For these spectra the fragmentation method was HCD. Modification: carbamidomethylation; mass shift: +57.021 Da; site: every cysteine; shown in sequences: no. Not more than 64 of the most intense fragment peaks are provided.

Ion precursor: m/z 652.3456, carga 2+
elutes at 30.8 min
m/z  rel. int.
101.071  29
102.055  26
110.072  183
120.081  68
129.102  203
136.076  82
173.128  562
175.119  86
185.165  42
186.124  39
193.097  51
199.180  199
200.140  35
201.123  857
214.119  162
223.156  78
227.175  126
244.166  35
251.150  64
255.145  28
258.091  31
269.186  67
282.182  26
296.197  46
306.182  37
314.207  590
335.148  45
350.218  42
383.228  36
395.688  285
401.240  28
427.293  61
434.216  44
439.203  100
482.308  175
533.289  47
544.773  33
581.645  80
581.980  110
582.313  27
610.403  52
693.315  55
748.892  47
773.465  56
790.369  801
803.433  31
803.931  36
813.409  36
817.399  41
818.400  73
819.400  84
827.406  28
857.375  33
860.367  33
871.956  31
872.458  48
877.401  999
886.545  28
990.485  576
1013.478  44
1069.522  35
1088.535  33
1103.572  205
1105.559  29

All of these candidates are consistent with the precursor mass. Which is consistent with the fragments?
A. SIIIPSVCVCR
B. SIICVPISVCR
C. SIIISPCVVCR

Candidate C, SIIISPCVVCR. Matched b and y ions per candidate: 11 for A, 7 for B and 14 for C.

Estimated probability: 99%
Peak annotations: 173.128: a2; 175.119: y1; 199.180: internal II-CO; 201.123: b2; 227.175: internal II; 258.091: internal PC; 296.197: b3-H2O; 314.207: b3; 335.148: y2; 395.688: y6++; 427.293: b4; 434.216: y3; 439.203: y7++; 533.289: y4; 693.315: y5; 790.369: y6; 860.367: y7-NH3; 877.401: y7; 990.485: y8; 1103.572: y9
Likely co-fragmented peptide: VLHGEQYLELYKPLPR [z=3] - 350.218: b3; 482.308: y4; 610.403: y5; 773.465: y6; 827.406: b7; 886.545: y7